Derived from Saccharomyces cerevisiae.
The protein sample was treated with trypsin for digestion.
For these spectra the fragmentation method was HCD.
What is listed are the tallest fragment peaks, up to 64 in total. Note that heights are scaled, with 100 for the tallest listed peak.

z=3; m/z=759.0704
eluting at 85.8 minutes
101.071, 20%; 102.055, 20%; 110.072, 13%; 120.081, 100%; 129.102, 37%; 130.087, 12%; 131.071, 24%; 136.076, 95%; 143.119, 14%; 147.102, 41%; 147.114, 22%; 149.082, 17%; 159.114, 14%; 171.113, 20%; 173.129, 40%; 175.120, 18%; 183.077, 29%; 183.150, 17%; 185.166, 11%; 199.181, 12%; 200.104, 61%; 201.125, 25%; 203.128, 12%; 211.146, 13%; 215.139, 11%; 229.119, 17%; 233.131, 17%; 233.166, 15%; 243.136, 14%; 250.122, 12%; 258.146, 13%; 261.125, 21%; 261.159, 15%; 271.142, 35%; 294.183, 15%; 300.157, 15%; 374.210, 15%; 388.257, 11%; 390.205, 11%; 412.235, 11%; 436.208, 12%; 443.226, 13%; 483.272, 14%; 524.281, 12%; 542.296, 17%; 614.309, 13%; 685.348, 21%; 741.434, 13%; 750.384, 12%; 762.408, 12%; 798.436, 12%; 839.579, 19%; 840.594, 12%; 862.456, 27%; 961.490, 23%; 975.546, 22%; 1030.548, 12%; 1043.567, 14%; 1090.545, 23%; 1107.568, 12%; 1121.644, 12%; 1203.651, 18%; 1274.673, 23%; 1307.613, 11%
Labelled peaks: 147.114 (y1 +K), 412.235 (y3 +HQ), 483.272 (y4 +A), 614.309 (y5 +M), 685.348 (y6 +A), 798.436 (y7 +L), 961.490 (y8 +Y), 1090.545 (y9 +E), 1203.651 (y10 +L), 1274.673 (y11 +A), 200.104 (b2 +AQ), 271.142 (b3 +A), 129.102 (y1-H2O), 130.087 (y1-NH3), 258.146 (y2-NH3), 750.384 (y13-NH3(2+)), 183.077 (b2-NH3), 143.119 (internal-AV-CO), 171.113 (internal-AV), 215.139 (internal-IE-CO), 243.136 (internal-IE), 390.205 (internal-FIE), 101.071 (imm(Q)), 102.055 (imm(E)), 110.072 (imm(H)), 120.081 (imm(F)), 136.076 (imm(Y))
Candidates, best first:
* AQAVFIELEALEYLAMAHQK (confidence 99%)
Modifications: none | Molecular formula: C104H163N25O30S | Cleavages seen: 12 of 19 | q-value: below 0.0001 | Protein: Large ribosomal subunit protein uL4m (YML6, P51998) | Position in protein: 259-278 | Precursor neutral mass: 2274.189 Da